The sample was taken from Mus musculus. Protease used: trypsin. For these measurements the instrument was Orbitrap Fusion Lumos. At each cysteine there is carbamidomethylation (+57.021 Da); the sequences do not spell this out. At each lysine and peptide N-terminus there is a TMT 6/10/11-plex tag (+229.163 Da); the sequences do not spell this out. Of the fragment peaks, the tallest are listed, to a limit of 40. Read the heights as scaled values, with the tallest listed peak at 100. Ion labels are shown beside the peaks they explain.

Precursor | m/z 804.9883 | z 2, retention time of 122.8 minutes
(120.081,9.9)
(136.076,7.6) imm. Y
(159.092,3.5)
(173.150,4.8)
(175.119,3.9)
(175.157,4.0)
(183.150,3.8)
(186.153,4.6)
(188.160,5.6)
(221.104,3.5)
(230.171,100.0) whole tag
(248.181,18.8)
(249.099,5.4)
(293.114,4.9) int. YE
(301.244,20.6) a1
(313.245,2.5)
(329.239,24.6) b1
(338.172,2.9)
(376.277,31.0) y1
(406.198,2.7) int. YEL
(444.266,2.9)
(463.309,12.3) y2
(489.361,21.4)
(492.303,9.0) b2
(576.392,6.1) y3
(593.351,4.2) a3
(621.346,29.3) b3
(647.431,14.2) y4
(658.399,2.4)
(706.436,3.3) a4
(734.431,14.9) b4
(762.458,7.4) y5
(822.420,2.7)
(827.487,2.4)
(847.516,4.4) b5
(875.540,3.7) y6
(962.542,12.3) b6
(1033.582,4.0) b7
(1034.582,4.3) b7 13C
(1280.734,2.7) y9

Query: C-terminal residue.
Lysine (K).

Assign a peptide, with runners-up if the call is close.
VYELIDALSK, 99%

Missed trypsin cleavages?
None were missed.